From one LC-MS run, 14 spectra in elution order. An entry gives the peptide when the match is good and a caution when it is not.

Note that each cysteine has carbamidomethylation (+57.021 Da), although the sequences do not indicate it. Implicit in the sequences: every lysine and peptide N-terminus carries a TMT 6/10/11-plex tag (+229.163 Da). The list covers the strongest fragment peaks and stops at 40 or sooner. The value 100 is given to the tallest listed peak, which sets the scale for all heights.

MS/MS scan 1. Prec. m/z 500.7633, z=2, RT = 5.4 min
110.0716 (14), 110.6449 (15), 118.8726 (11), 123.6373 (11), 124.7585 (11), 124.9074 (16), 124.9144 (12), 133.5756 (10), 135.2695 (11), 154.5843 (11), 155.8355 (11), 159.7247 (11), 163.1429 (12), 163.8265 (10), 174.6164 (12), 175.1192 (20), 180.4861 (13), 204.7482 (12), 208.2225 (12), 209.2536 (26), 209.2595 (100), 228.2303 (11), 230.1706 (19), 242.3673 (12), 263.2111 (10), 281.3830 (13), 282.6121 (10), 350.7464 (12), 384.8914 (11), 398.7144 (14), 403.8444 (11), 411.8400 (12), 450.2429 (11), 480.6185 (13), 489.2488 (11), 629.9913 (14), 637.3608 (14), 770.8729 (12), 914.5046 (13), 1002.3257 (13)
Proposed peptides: no peptide assigned

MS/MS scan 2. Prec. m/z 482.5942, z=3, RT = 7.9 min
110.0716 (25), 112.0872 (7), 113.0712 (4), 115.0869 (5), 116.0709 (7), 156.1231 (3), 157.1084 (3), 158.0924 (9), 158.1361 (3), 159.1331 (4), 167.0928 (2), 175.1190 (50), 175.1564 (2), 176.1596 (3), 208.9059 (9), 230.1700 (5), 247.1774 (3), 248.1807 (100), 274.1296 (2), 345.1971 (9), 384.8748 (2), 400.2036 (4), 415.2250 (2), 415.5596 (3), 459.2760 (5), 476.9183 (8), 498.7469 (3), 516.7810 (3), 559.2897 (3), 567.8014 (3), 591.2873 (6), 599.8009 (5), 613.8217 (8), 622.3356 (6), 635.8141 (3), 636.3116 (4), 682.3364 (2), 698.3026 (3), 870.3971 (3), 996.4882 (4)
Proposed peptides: not identified

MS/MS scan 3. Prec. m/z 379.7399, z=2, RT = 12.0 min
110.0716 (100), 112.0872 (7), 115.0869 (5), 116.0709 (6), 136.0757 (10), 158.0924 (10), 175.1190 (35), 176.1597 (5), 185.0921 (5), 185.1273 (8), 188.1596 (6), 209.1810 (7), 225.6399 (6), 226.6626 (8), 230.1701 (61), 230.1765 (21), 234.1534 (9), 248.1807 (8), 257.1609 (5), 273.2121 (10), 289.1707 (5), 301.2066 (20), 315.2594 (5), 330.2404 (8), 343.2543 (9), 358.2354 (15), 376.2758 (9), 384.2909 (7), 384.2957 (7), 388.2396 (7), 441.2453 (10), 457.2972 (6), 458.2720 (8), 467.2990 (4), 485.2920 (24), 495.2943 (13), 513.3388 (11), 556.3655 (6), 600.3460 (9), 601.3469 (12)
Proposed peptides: no confident match

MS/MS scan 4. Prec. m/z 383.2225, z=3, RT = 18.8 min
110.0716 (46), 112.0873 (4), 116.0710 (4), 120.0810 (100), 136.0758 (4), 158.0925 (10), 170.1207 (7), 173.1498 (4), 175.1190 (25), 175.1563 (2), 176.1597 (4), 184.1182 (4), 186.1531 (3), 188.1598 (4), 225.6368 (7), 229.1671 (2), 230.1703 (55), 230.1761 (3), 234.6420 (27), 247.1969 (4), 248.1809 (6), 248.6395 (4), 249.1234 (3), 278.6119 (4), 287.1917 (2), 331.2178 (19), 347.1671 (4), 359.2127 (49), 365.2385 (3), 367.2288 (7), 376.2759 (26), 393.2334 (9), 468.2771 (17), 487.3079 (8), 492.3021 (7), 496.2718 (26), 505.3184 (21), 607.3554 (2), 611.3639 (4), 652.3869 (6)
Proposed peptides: no confident match

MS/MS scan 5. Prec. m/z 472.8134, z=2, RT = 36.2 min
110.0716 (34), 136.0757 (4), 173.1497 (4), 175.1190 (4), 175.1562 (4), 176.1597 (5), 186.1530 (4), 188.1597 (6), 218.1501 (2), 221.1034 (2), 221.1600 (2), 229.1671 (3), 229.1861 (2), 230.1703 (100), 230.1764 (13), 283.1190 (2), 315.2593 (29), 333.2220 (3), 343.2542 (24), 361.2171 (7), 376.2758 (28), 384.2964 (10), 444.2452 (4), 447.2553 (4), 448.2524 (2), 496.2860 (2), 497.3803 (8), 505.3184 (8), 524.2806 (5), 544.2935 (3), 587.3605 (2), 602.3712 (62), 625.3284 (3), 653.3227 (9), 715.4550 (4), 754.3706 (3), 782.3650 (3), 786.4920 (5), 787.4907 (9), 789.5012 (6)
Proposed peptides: unidentified

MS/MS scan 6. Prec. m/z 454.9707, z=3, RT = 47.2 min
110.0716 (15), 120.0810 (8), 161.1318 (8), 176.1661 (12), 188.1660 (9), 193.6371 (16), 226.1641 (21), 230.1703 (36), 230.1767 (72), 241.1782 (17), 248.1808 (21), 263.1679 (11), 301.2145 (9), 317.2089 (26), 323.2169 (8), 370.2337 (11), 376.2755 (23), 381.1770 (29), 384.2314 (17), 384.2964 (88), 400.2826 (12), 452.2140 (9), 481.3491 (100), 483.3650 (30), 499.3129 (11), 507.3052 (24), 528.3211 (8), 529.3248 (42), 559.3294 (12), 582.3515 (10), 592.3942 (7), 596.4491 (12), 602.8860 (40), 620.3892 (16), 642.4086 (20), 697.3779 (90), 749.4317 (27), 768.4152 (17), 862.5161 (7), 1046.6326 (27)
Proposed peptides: unknown

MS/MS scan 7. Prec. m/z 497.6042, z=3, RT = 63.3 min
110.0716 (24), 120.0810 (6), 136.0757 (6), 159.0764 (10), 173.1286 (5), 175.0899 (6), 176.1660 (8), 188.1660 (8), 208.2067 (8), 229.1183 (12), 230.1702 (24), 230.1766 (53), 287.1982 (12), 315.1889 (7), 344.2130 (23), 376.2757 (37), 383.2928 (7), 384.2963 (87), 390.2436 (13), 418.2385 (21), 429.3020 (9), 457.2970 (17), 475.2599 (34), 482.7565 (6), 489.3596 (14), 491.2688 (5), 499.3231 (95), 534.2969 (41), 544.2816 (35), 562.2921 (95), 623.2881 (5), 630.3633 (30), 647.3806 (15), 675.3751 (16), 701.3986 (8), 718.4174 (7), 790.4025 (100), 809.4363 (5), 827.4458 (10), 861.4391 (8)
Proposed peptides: unassigned

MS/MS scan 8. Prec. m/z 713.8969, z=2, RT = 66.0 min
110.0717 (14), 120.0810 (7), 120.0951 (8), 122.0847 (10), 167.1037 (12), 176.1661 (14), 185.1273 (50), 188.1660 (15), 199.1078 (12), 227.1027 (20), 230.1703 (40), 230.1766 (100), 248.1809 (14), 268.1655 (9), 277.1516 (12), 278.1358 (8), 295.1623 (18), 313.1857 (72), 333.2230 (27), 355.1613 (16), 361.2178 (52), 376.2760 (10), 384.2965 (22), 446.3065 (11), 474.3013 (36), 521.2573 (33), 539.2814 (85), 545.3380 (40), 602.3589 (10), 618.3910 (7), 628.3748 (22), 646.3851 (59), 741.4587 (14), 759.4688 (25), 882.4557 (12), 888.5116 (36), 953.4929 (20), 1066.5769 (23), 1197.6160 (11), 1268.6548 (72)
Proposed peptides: unidentified

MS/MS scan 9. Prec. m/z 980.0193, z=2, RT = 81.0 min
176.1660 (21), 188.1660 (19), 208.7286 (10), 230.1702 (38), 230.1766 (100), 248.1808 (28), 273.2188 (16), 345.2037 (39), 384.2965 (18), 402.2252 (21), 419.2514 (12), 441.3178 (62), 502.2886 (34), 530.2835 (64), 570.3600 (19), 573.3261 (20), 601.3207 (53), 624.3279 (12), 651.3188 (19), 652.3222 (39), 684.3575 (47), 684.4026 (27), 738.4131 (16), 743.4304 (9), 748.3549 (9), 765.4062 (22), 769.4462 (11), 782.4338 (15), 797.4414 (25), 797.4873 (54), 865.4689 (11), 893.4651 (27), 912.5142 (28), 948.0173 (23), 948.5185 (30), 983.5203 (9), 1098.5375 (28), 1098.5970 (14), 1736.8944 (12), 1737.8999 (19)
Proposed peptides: no reliable match

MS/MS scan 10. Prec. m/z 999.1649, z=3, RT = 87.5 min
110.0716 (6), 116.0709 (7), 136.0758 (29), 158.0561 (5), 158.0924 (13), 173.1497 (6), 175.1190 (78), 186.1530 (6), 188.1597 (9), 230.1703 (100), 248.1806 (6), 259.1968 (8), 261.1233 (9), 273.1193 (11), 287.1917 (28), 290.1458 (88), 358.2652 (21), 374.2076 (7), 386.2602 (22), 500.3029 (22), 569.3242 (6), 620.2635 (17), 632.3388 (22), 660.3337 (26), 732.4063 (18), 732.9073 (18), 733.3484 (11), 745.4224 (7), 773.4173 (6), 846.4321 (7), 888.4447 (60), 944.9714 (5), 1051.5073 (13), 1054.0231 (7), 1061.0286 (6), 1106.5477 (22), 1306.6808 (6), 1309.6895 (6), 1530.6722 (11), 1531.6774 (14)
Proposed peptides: no confident match

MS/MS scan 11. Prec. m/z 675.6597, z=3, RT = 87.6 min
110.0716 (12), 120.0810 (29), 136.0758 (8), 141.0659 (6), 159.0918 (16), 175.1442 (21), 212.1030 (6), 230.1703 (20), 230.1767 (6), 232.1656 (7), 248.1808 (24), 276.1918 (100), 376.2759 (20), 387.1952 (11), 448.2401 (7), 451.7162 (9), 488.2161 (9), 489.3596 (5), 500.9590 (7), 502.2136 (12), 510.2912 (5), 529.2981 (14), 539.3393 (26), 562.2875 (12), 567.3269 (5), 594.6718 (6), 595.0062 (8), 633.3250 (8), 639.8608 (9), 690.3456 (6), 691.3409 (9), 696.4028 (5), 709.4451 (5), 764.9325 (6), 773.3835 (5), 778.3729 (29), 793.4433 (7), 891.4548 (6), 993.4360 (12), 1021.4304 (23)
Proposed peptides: not identified

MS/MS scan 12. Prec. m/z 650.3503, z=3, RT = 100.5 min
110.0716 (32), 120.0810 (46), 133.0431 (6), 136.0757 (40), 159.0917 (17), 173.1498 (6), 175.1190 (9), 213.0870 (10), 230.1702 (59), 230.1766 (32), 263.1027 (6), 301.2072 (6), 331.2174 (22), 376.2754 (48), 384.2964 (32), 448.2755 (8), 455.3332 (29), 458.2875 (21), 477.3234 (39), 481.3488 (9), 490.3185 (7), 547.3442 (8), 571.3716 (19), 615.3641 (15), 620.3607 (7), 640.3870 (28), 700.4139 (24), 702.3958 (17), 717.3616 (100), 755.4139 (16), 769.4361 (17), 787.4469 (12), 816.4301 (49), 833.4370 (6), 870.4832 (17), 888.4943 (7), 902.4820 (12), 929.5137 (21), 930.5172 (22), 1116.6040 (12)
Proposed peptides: none found

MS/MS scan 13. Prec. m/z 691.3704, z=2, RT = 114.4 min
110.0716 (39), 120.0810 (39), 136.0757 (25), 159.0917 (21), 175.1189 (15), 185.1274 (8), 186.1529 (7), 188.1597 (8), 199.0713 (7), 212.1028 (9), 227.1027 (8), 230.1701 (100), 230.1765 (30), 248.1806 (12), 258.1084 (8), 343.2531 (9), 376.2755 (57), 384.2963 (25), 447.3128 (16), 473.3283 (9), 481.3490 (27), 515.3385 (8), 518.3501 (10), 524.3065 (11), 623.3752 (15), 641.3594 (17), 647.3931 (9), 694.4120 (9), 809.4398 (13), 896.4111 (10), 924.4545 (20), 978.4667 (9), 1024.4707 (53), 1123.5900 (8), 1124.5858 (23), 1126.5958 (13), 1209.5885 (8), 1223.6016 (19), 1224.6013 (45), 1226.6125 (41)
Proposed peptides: no reliable match

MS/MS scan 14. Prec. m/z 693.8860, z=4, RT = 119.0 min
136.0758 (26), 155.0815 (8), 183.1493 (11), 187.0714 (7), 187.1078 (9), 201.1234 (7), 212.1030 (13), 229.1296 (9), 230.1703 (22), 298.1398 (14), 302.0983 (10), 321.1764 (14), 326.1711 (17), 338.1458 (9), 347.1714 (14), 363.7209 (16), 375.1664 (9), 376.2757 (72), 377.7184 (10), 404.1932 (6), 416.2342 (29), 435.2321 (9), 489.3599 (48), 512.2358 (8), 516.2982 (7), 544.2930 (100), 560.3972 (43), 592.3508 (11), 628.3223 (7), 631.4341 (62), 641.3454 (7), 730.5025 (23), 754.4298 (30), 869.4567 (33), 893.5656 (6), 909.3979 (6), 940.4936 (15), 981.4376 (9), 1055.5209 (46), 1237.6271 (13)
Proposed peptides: no confident match

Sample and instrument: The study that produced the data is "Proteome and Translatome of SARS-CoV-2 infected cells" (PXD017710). Sample origin: Homo sapiens. Sample conditions: run type: fraction series; material: cells; fraction: 4. Enzymatic digestion was performed using trypsin. Note that the data were acquired on Q Exactive HF with HCD fragmentation.